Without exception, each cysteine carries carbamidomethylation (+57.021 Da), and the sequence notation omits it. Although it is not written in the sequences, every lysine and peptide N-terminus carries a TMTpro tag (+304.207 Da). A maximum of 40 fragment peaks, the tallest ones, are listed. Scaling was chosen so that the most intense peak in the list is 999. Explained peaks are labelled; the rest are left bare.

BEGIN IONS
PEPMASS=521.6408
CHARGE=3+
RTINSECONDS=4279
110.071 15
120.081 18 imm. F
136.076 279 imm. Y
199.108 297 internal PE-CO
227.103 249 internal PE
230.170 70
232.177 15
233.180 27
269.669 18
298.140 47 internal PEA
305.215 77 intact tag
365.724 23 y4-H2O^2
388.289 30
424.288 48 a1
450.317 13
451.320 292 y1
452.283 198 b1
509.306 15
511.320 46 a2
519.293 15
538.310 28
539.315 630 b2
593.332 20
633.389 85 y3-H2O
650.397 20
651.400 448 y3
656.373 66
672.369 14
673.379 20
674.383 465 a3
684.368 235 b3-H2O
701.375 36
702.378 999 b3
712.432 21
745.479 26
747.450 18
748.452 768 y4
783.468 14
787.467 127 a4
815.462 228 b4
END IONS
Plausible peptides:
  FSYIPEAK (near certain)
Modified residues: only the fixed ones
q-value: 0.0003
Taxon: Rattus norvegicus
Neutral mass: 1561.901 Da

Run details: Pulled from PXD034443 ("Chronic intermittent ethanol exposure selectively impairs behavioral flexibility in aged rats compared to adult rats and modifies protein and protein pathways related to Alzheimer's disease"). Species: Rattus norvegicus. Sample conditions: material: hippocampus; time: young adult (8 weeks old at start); tmt mix: ethanol gavage and water gavage rats; fraction: 11. Protein cleavage by trypsin. The mass spectrometer was Q Exactive HF.